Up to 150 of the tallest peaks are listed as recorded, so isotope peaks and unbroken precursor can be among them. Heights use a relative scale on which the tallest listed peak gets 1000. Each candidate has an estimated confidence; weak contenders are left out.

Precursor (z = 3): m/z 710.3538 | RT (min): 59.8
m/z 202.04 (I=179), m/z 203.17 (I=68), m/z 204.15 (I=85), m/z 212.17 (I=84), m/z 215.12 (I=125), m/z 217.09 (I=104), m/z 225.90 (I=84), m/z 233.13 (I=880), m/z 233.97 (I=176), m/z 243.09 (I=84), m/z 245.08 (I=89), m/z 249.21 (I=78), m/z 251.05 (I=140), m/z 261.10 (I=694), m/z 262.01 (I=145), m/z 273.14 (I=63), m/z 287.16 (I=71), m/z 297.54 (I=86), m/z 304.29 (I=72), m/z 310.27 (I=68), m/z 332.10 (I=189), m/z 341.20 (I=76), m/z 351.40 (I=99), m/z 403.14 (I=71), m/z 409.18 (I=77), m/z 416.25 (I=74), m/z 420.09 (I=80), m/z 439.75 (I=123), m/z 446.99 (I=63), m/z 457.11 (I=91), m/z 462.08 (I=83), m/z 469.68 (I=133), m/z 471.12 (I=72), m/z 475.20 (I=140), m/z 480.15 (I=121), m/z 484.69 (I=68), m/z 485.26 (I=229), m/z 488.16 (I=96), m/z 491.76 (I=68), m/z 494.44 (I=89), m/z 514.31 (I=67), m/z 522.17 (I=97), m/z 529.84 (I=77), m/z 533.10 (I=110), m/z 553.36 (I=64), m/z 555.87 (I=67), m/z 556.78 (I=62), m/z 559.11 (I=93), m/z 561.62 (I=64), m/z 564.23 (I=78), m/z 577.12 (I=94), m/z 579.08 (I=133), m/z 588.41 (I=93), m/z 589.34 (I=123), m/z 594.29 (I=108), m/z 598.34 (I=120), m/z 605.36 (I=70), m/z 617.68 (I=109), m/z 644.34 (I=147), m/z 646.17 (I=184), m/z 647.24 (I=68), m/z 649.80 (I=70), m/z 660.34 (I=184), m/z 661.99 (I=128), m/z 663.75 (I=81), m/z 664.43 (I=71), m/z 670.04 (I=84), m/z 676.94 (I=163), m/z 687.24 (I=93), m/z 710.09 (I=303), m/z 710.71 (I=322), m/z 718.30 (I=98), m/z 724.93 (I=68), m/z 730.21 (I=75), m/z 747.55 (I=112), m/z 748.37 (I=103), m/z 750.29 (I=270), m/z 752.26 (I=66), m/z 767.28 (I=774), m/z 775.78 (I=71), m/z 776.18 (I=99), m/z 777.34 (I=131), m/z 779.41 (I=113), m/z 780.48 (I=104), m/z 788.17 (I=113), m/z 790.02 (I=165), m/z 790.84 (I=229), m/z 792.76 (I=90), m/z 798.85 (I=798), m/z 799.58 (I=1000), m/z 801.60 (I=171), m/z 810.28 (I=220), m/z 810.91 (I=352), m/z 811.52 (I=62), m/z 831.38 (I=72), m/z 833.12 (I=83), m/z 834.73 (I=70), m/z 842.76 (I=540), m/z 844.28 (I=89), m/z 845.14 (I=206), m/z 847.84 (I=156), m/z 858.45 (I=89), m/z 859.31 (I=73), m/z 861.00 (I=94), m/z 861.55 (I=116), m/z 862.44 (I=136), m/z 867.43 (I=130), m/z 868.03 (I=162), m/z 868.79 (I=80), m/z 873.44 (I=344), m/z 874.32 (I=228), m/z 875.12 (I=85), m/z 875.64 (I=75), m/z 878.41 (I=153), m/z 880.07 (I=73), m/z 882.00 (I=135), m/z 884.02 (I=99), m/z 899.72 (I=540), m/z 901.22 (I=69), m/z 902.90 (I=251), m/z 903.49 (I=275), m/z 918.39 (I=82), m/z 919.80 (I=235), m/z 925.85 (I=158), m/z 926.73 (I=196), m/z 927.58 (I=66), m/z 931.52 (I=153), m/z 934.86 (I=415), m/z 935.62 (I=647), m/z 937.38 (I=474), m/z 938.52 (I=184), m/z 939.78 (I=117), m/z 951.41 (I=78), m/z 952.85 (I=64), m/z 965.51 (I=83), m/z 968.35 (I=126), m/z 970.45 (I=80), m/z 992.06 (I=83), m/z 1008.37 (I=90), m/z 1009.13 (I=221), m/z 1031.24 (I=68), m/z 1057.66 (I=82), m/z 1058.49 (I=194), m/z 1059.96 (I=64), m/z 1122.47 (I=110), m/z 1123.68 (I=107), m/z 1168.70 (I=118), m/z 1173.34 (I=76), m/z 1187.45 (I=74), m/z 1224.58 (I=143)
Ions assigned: y(3) +SM[Oxidation]R = 409.18; y(4) +L = 522.17; y(8) = 937.38; y(10) +GK = 1122.47; y(12) 2+ +TE = 676.94; y(13) 2+ +F = 750.29; y(14) 2+ +P = 798.85; y(15) 2+ +S = 842.76; y(16) 2+ +N = 899.72; y(17) 2+ +A = 934.86; b(2) +LF = 261.10; b(3) +A = 332.10; b(7) = 777.34; b(8) +T = 878.41; b(16) 2+ = 861.00; a(2) = 233.13; y(8) 13C = 938.52
ID: LFANSPFTEGKPNGFLSM[Oxidation]R
Confidence: 0.98
Calculated monoisotopic mass: 2128.0412 Da; Error: -0.7 ppm; Explained intensity: 25%; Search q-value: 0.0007; Observed mass: 2128.040 Da; Peptide ends: one end was not made by the enzyme

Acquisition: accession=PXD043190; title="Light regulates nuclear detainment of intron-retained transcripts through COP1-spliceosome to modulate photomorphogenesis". Species of origin: Arabidopsis thaliana. Conditions of this sample: genotype: DCS6 overexpression (YFP tag); treatment: immunoprecipitation bait DCS6 (YFP tag). Enzyme: trypsin. The fragmentation method was HCD, and the measurements were made on Orbitrap Fusion. MS2 resolution: low (0.5 m/z tolerance).